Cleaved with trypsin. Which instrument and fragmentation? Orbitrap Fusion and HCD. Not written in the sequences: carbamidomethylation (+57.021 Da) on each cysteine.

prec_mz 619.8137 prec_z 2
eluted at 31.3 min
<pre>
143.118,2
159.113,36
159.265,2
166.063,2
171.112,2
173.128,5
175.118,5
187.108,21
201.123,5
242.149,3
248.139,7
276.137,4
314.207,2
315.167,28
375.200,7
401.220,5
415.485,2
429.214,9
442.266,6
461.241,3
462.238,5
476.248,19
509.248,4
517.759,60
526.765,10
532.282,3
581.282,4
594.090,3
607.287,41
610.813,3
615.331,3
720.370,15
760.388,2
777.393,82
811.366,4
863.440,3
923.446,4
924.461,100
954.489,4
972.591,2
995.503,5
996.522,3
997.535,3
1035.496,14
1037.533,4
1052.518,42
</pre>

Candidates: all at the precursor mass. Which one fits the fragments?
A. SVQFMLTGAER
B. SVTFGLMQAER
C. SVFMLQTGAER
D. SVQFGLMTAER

Option D.

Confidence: 99%
Matched peaks:
  143.118 int(GL-CO)
  159.113 a(2)
  171.112 int(GL)
  175.118 y(1)
  187.108 b(2)
  248.139 int(QF-CO)
  276.137 int(QF)
  315.167 b(3)
  375.200 y(3)
  462.238 b(4)
  476.248 y(4)
  517.759 y(9)-H2O²⁺
  526.765 y(9)²⁺
  607.287 y(5)
  610.813 parent-H2O²⁺
  720.370 y(6)
  777.393 y(7)
  924.461 y(8)
  1035.496 y(9)-NH3
  1052.518 y(9)